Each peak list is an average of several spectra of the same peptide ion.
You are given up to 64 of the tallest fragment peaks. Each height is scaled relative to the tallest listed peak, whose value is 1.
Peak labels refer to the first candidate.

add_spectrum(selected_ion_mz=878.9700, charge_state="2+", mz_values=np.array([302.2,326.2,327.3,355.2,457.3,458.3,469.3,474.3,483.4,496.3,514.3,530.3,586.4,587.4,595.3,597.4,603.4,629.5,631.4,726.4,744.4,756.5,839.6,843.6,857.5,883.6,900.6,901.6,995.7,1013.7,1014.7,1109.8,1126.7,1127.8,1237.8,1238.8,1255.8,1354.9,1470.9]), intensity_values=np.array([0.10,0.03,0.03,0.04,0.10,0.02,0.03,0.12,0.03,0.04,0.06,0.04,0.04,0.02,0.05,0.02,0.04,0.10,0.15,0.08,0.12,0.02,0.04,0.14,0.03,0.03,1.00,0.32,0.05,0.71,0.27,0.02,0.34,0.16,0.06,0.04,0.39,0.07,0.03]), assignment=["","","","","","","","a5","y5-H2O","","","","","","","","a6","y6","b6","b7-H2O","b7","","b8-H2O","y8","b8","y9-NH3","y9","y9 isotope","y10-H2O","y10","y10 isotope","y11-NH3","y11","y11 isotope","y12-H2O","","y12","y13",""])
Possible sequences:
* TGEDVEILGLTQSGPLK, 90%
PTMs: none | Molecular formula: C76H129N19O28 | Calculated monoisotopic mass: 1755.9254 Da | Share of listed intensity explained: 86% | Bonds covered: 7 of 16 | Order not fixed by the main ion series: T1-D4, L10-T11, Q12-K17

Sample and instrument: The sample under study is from Zea mays. Fragmentation type: HCD. MS2 resolution: low (0.5 m/z tolerance).